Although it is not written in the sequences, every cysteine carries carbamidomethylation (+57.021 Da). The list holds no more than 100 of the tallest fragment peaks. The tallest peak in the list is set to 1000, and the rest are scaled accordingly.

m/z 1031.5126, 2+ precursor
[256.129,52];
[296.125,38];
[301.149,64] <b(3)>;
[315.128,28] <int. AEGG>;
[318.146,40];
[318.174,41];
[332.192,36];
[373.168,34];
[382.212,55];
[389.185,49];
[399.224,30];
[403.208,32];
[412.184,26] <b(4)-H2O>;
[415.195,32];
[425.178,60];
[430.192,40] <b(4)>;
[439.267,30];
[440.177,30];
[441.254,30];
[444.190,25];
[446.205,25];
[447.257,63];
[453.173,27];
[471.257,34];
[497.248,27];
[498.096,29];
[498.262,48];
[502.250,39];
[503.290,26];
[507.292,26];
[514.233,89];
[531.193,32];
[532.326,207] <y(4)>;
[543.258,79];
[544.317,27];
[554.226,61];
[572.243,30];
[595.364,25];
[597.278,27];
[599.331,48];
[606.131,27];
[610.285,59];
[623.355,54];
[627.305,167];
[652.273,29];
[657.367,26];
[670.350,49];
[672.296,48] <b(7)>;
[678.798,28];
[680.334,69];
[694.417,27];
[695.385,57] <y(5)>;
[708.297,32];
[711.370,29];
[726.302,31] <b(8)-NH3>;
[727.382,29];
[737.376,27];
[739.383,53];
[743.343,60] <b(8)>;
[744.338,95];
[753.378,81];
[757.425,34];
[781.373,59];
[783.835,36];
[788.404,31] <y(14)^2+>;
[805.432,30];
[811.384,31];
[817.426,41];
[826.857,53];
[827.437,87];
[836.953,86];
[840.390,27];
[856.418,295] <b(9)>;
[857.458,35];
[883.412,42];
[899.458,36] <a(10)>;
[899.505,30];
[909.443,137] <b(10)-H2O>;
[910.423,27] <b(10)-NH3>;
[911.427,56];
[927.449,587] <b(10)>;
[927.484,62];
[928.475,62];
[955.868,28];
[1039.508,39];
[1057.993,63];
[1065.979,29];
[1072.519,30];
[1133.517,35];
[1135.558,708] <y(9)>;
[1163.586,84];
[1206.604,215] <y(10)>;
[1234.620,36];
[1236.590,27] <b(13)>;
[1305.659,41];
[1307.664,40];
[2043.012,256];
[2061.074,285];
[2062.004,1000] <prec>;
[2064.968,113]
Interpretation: TQAEGGQALAPPDMYPLFR - 0.99
Mods: none; Chemical formula: C92H140N24O28S; Calculated monoisotopic mass: 2060.9990 Da; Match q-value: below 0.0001; Species: Caulobacter vibrioides; Precursor neutral mass: 2061.011 Da; Order taken from the database: T1-A3, G6-Q7, P11-D13, P16-R19

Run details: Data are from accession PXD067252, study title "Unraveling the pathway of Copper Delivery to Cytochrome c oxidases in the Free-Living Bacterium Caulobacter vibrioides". Taxon: Caulobacter vibrioides NA1000. Experimental condition: strain: NA1000; material: whole cells. Enzyme used for proteolysis: trypsin. Acquired on timsTOF Pro.